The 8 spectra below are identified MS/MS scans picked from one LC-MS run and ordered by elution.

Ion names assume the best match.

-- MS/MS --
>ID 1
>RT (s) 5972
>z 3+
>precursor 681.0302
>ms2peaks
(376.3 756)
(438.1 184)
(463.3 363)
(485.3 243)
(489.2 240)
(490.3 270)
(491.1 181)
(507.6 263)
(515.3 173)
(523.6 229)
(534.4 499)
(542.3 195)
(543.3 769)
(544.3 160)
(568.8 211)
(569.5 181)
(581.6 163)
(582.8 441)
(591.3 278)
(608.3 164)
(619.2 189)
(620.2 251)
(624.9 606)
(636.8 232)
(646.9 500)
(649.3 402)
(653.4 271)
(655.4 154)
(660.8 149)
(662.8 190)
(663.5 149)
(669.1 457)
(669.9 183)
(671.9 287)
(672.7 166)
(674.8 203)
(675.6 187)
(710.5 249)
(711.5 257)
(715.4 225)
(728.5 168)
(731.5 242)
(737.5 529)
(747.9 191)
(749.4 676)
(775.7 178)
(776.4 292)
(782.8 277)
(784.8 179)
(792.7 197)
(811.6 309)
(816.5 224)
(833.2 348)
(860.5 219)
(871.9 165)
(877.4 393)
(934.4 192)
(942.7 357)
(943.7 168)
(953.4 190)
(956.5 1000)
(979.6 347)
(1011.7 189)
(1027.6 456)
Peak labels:
ion	m/z
y(1)	376.3
b(4)	542.3
y(7) 2+	543.3
b(9) 2+	582.8
b(10) 2+	646.9
b(11) 2+	711.5
b(5)	728.5
y(4)	749.4
y(5)	877.4
b(7)	956.5
b(8)	1027.6
Rank 1: [TMT6plex]-GALAWLDAHQQ[Deamidated]EDK[TMT6plex] (prob. 98%)

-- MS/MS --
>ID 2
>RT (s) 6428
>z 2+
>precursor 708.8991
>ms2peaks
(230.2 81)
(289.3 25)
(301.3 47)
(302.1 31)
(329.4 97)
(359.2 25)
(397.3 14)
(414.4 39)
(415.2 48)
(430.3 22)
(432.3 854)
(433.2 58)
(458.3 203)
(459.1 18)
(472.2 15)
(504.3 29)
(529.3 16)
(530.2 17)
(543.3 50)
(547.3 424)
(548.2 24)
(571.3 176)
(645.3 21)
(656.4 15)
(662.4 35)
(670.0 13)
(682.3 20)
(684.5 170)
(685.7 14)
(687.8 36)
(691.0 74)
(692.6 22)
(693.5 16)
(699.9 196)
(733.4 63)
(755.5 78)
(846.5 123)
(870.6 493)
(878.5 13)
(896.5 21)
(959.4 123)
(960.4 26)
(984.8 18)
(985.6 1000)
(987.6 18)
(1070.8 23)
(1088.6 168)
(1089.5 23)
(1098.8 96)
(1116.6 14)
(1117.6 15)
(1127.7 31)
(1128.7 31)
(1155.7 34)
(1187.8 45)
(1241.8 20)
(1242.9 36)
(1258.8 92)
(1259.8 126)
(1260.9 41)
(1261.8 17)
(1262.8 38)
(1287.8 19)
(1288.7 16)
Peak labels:
ion	m/z
b(1)	329.4
y(4)-H2O	414.4
y(4)-NH3	415.2
a(2)	430.3
y(4)	432.3
y(4) isotope	433.2
b(2)	458.3
b(2) isotope	459.1
a(3)	543.3
y(5)	547.3
y(5) isotope	548.2
b(3)	571.3
y(6)-NH3	645.3
y(6)	662.4
b(4)	684.5
b(4) isotope	685.7
precursor-H2O 2+	699.9
y(7)	733.4
b(5)	755.5
y(8)	846.5
b(6)	870.6
y(9)	959.4
y(9) isotope	960.4
b(7)	985.6
y(10)	1088.6
y(10) isotope	1089.5
b(8)	1098.8
a(9)	1127.7
b(9)	1155.7
Rank 1: [TMT6plex]-VEIIAN[Deamidated]DLGSR (prob. 99%)

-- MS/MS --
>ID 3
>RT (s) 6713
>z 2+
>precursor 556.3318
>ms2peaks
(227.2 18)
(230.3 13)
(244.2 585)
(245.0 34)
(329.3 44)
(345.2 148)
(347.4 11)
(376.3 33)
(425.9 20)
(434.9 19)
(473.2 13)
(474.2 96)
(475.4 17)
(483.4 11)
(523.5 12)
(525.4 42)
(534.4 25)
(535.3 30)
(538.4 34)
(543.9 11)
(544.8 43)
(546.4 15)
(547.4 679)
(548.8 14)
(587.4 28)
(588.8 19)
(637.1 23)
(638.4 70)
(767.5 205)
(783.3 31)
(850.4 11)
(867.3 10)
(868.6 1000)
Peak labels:
ion	m/z
y(2)	244.2
b(1)	329.3
y(3)	345.2
y(4)	474.2
y(4) isotope	475.4
b(3)	525.4
precursor-H2O 2+	547.4
y(5)	587.4
b(4)	638.4
b(5)	767.5
y(7)	783.3
b(6)	868.6
Rank 1: [TMT6plex]-VPVLETPQ (prob. 99%)

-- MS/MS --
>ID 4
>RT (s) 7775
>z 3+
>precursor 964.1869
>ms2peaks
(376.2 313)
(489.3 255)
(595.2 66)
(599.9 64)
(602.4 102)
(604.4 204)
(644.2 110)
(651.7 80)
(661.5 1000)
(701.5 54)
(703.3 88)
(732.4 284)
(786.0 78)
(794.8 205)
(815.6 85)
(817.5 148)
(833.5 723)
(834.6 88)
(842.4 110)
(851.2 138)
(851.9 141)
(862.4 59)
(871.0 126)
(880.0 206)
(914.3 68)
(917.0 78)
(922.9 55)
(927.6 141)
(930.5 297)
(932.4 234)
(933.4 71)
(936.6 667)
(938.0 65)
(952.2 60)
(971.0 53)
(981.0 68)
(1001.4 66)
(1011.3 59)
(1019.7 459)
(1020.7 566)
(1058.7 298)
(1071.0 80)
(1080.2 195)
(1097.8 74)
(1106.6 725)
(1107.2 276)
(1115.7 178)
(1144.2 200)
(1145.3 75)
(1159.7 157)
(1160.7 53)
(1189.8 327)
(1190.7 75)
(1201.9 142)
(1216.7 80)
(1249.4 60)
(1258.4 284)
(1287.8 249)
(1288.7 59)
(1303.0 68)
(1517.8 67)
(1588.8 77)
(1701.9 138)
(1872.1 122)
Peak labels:
ion	m/z
y(1)	376.2
y(2)	489.3
y(10) 2+	595.2
b(4)	602.4
y(3)	604.4
y(4)	661.5
b(5)	703.3
y(5)	732.4
b(14)-H2O 2+	786.0
b(14) 2+	794.8
y(6)-H2O	815.6
b(6)	817.5
y(6)	833.5
y(6) isotope	834.6
b(15) 2+	851.9
b(16)-H2O 2+	871.0
b(16) 2+	880.0
y(17) 2+	917.0
b(17)-H2O 2+	927.6
b(7)	930.5
b(17) 2+	936.6
b(18)-H2O 2+	971.0
y(18) 2+	981.0
y(8)	1019.7
b(19)-H2O 2+	1020.7
b(8)	1058.7
b(20)-H2O 2+	1071.0
b(20) 2+	1080.2
b(21)-H2O 2+	1106.6
b(21) 2+ or y(9)-NH3	1115.7
b(22) 2+	1144.2
b(9)	1159.7
b(9) isotope	1160.7
y(10)	1189.8
y(10) isotope	1190.7
b(23) 2+	1201.9
b(10)	1216.7
b(24)-H2O 2+	1249.4
b(24) 2+	1258.4
b(11)	1287.8
b(11) isotope	1288.7
y(11)	1303.0
b(13)	1517.8
b(14)	1588.8
b(15)	1701.9
b(17)	1872.1
Rank 1: [TMT6plex]-DGTVTNIQTGAN[Deamidated]DALGISVTAGDLK[TMT6plex] (prob. 90%)

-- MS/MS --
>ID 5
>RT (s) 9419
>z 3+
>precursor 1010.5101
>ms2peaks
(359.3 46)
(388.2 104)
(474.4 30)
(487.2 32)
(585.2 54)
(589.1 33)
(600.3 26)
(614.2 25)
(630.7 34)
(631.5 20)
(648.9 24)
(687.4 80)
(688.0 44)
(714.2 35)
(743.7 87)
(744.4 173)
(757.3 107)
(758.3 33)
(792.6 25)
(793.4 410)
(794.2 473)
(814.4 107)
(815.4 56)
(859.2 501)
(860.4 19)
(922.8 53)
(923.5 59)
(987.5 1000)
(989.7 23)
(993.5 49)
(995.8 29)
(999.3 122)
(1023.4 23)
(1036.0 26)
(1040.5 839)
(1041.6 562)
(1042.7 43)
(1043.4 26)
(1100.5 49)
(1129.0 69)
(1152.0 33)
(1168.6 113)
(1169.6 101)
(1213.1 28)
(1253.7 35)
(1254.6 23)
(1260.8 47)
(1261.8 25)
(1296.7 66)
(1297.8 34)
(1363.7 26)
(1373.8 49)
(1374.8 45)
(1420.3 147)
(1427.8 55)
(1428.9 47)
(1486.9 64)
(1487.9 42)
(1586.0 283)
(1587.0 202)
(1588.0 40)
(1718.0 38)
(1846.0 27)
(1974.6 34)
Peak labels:
ion	m/z
y(4)	474.4
y(12) 2+	648.9
y(7)	757.3
y(7) isotope	758.3
b(12) 2+	793.4
y(8)	814.4
y(8) isotope	815.4
y(10)	1040.5
y(10) isotope	1041.6
y(11)	1168.6
y(11) isotope	1169.6
b(9)	1260.8
b(9) isotope	1261.8
y(12)	1296.7
y(12) isotope	1297.8
b(10)	1373.8
b(10) isotope	1374.8
b(24) 2+	1427.8
b(11)	1486.9
b(11) isotope	1487.9
b(12)	1586.0
b(12) isotope	1587.0
Rank 1: [TMT6plex]-EPSTDLEC[Carbamidomethyl]VLLVM[Oxidation]QQPEGPADDALR with an M+1 precursor (prob. 90%)

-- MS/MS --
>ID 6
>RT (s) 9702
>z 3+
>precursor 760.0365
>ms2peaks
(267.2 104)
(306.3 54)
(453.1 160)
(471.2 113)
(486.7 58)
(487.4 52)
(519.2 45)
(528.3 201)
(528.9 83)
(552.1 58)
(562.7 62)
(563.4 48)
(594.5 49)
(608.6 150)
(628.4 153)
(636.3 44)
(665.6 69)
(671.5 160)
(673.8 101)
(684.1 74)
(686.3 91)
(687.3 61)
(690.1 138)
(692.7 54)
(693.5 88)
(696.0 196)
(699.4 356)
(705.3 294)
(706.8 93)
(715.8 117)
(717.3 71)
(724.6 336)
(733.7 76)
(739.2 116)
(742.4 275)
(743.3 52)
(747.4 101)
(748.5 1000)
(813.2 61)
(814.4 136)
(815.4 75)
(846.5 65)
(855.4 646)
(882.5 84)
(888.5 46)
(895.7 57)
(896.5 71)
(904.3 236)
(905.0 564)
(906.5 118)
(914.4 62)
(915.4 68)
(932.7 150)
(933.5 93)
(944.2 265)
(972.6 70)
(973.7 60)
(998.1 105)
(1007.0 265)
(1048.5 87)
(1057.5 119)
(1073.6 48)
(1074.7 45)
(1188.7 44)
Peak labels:
ion	m/z
y(2)	267.2
y(4)-H2O	453.1
y(4)	471.2
b(9)-H2O 2+	608.6
b(10) 2+	673.8
b(4)	686.3
y(6)-H2O	699.4
y(6)	717.3
b(11) 2+	724.6
b(5) or y(7)-NH3	814.4
b(13) 2+	855.4
y(8)-H2O	914.4
y(8)-NH3	915.4
b(7)	972.6
b(17) 2+	1057.5
b(8)	1073.6
Rank 1: [TMT6plex]-IEDVQGTTC[Carbamidomethyl]LTNFVGM[Oxidation]TF (prob. 90%)

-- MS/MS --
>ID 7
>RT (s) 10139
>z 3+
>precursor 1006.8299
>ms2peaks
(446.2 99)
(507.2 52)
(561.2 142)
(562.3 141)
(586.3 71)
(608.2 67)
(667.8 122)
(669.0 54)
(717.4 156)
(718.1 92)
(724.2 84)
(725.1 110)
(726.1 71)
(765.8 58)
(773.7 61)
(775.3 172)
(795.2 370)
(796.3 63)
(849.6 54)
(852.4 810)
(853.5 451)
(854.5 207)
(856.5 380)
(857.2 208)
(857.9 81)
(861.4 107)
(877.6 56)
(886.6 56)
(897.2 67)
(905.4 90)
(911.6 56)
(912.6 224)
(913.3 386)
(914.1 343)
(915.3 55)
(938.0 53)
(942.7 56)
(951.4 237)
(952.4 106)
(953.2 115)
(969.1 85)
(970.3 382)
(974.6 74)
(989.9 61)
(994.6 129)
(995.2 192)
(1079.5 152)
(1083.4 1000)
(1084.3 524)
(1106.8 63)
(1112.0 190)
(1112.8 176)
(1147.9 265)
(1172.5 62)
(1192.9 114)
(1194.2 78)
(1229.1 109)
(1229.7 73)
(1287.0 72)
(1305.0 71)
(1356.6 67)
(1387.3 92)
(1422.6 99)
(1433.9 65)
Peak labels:
ion	m/z
y(4)	446.2
y(5)	561.2
b(9) 2+	667.8
b(10) 2+	717.4
y(6)	724.2
y(7)	795.2
y(7) isotope	796.3
y(8)	852.4
y(8) isotope	853.5
b(12) 2+	856.5
b(6) or b(13) 2+	913.3
y(9)	951.4
y(9) isotope	952.4
y(10)	1079.5
b(16) 2+	1083.4
b(17) 2+	1112.0
b(19) 2+	1229.1
Rank 1: [TMT6plex]-LEPDQTEEYVDYLLQVGAYDEAAR with an M+2 precursor (prob. 85%)

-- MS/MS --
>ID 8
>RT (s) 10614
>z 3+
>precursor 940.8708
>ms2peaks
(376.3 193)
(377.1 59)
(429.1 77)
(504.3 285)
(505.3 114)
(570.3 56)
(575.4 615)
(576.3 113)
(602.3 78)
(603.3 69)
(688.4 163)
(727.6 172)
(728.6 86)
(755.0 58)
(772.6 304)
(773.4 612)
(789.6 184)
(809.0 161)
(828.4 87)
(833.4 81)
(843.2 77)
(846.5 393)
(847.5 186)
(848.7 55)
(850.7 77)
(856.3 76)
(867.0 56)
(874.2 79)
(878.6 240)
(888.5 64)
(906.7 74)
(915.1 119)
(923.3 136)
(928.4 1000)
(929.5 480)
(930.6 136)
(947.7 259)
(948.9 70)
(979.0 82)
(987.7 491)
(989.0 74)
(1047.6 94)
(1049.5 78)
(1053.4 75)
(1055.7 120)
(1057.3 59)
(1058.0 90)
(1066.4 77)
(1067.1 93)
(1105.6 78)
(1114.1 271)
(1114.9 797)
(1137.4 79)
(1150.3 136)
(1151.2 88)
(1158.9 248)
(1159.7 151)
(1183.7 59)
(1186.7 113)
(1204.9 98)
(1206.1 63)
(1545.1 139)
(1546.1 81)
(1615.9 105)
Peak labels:
ion	m/z
y(1)	376.3
y(2)	504.3
y(2) isotope	505.3
y(3)	575.4
y(3) isotope	576.3
b(5)	727.6
b(5) isotope	728.6
b(12) 2+	773.4
y(5)	789.6
y(6)	846.5
y(6) isotope	847.5
y(15)-H2O 2+	874.2
b(15)-H2O 2+	878.6
b(16)-H2O 2+	928.4
y(7)	947.7
b(17) 2+	987.7
y(18) 2+	1047.6
b(8)	1055.7
b(20)-H2O 2+	1114.1
b(21) 2+	1158.9
y(10)-H2O	1186.7
y(10)	1204.9
b(13)	1615.9
Rank 1: [TMT6plex]-LTALVEAQFDQVAGTVTGTLAQK[TMT6plex] with an M+1 precursor (prob. 98%)

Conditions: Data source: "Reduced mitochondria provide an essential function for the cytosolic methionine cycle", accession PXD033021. The sample derives from Paratrimastix pyriformis. Sample details: material: cells; tmt channels: differential centrifugation subcellular fractions (LOPIT). Protease used: trypsin. Acquired on Orbitrap Fusion with CID. Low-resolution MS/MS; allow 0.5 m/z on fragment masses.